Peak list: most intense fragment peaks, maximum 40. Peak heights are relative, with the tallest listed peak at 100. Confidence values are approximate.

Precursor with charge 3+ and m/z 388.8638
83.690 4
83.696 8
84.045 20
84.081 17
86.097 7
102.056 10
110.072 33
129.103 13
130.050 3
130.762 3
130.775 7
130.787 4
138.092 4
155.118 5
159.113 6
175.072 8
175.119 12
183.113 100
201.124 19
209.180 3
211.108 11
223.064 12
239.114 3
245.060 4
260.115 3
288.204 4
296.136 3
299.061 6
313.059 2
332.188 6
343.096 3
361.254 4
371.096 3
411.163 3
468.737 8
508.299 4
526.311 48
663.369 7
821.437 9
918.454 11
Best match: EVDGTHHTLR, very high
Mods: none; Calculated monoisotopic mass: 1163.5683 Da; Mass error: +1.1 ppm; Cleavages seen: 6 of 9; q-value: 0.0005; Protein match: Caspase recruitment domain-containing protein 11 (CARD11, Q9BXL7); Position in protein: 857-866
Peak annotations: 84.045: imm(E-H2O), 86.097: imm(L/I), 102.056: a1, 110.072: imm(H), 175.119: y1, 201.124: a2, 211.108: b2-H2O, 239.114: internal-TH, 288.204: y2, 296.136: internal-GTH, 332.188: y5++, 411.163: internal-DGTH, 468.737: y8++, 508.299: y4-H2O, 526.311: y4, 663.369: y5, 821.437: y7, 918.454: y8-H2O

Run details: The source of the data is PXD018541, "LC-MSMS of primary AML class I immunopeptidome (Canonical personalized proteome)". Sample species: Homo sapiens. Enzyme field: none; sample not digested. Instrument: Q Exactive HF.